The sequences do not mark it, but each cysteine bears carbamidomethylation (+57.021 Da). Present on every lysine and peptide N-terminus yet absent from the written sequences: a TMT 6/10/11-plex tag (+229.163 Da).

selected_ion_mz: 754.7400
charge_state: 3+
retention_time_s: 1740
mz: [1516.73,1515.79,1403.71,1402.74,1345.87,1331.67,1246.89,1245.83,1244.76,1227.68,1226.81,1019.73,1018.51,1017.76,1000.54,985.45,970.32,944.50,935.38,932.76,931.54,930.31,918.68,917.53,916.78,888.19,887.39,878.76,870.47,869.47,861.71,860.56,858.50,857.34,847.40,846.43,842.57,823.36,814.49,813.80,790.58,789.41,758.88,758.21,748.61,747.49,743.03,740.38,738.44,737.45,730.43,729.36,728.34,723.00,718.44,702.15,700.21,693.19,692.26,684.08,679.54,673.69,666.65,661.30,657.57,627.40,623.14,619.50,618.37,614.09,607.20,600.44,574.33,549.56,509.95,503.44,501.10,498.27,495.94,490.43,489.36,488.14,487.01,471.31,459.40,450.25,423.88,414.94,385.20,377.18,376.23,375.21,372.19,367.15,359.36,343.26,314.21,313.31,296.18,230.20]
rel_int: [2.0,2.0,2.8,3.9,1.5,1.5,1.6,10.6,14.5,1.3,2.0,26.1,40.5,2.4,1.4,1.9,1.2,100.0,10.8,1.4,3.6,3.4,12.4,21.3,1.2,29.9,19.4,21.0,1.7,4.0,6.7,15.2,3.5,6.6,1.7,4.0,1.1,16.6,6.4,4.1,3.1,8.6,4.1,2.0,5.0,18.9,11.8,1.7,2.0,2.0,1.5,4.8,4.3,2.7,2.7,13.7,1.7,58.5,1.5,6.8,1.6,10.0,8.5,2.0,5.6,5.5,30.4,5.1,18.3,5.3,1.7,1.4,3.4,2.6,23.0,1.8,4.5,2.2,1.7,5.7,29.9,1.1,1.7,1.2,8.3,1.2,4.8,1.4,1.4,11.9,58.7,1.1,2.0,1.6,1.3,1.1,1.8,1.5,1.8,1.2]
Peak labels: 376.23 y1 +K, 489.36 y2 +I, 618.37 y3 +E, 747.49 y4 +E, 860.56 y5 +I, 931.54 y6 +A, 1244.76 y9 +PDT, 623.14 y9++, 673.69 y10++ +T, 574.33 b3 +LCA, 718.44 b5 +SG, 789.41 b6 +A, 846.43 b7 +G, 917.53 b8 +A, 459.40 b8++, 1018.51 b9 +T, 509.95 b9++, 1331.67 b12 +PDT, 666.65 b12++, 1402.74 b13 +A, 702.15 b13++, 1515.79 b14 +I, 823.36 b15++ +E, 887.39 b16++ +E, 693.19 b13-H2O++, 377.18 y1 isotope, 490.43 y2 isotope, 619.50 y3 isotope, 748.61 y4 isotope, 790.58 b6 isotope, 847.40 b7 isotope, 861.71 y5 isotope, 918.68 b8 isotope, 1245.83 y9 isotope, 1403.71 b13 isotope, 1516.73 b14 isotope
Putative peptide: LCASGAGATPDTAIEEIK - confident
Modifications: only the fixed ones
Theoretical neutral mass: 2261.1979 Da
Mass error: +0.1 ppm
Share of listed intensity explained: 59%
Backbone bonds with an ion: 12 of 17
From protein: Cytosolic Fe-S cluster assembly factor NUBP1 (NUBP1, P53384)
Protein's organism: Homo sapiens
Observed mass: 2261.198 Da
Order not fixed by the main ion series: L1-A3, S4-G5, P10-T12

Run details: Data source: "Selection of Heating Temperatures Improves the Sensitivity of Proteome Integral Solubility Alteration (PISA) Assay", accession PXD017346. Species: Homo sapiens. Lysates reduced (TCEP), alkylated (iodoacetamide), SP3 on-bead Lys-C/trypsin digestion, TMT labelling, pooling, high-pH reversed-phase fractionation into 24 fractions; LC-MS/MS with FAIMS on Orbitrap Fusion. The sample: material: cell line lysate. The peptides result from digestion with trypsin. Instrument: Orbitrap Fusion; fragmentation: CID. Fragment tolerance: 0.5 m/z.